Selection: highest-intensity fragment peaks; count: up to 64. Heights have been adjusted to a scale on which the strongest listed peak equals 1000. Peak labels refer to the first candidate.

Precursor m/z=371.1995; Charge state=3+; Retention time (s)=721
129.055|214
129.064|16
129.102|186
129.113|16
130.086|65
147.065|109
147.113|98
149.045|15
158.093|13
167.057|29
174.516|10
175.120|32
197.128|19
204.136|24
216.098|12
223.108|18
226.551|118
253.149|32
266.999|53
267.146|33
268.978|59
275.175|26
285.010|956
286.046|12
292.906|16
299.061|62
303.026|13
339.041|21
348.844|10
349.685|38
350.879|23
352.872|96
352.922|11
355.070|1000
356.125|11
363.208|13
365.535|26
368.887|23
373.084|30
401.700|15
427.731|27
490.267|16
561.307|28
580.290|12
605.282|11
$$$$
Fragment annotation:
ion	m/z
y1-H2O	129.102
y1-NH3	130.086
y1	147.113
y2	204.136
b5-H2O²⁺	267.146
y3	275.175
y7²⁺	349.685
y9²⁺	427.731
y5	490.267
y6	561.307
Top hit: EKGVHASQAGK
Assignment confidence: strong
PTMs: none
Formula: C46H78N16O16
Calculated mass: 1110.5782 Da
Share of listed intensity explained: 15%
Cleavages seen: 7 of 10
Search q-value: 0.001
Neutral mass: 1110.577 Da

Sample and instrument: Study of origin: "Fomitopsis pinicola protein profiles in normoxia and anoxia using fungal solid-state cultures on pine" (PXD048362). Sample origin: Fomitopsis pinicola. The protein sample was treated with trypsin for digestion. MS instrument: Orbitrap Exploris 480.